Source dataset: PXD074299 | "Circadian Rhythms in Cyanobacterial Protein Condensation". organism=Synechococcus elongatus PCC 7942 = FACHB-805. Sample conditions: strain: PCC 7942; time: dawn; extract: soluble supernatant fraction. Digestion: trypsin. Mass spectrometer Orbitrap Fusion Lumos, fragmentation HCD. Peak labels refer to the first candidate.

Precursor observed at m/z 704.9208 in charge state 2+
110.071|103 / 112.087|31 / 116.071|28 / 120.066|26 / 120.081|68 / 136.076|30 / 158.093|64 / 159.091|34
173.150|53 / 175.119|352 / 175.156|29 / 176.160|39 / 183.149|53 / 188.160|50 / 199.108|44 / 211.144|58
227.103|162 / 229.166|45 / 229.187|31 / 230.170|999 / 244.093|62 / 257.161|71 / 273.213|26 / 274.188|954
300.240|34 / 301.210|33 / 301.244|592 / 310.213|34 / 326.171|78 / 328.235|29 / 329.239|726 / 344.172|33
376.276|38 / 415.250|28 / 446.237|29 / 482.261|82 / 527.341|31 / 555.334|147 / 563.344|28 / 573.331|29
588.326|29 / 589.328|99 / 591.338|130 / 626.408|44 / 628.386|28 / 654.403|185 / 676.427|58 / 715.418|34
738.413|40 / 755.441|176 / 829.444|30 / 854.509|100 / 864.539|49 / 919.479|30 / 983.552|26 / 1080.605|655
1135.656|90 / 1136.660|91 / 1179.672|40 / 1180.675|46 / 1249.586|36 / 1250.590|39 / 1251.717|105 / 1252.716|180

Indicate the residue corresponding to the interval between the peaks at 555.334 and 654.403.
A gap of 99.069 fits valine (V), residue mass 99.068.

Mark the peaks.
175.12 -> y1 | 274.19 -> y2 | 446.24 -> y4 | 755.44 -> y7 | 854.51 -> y8 | 983.55 -> y9 | 1080.61 -> y10 | 329.24 -> b1 | 555.33 -> b3 | 654.40 -> b4 | 864.54 -> b6 | 1135.66 -> b9 | 158.09 -> y1-NH3 | 257.16 -> y2-NH3 | 738.41 -> y7-NH3 | 301.24 -> a1 | 527.34 -> a3 | 626.41 -> a4 | 183.15 -> internal PI-CO | 199.11 -> internal PE-CO | 211.14 -> internal PI | 227.10 -> internal PE | 310.21 -> internal VPI | 326.17 -> internal PEV | 482.26 -> internal PIVGD | 112.09 -> imm. R-NH3 | 230.17 -> tag ion | 1136.66 -> b9 13C

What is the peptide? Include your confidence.
[TMT6plex]-VPEVPIVGDVR (prob. 0.99)

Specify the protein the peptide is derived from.
Acetolactate synthase (Synpcc7942_0139, Q31RZ8), residues 326 to 336; it is shared, with other genes numbering 1.

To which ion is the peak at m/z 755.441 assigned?
The ion observed at m/z 755.441 is y7. It represents the last 7 residues (PIVGDVR), charge 1+.

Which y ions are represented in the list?
y1, y2, y4, y7, y8, y9 and y10.

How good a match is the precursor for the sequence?
Calculated m/z: 704.9217; error: -1.3 ppm.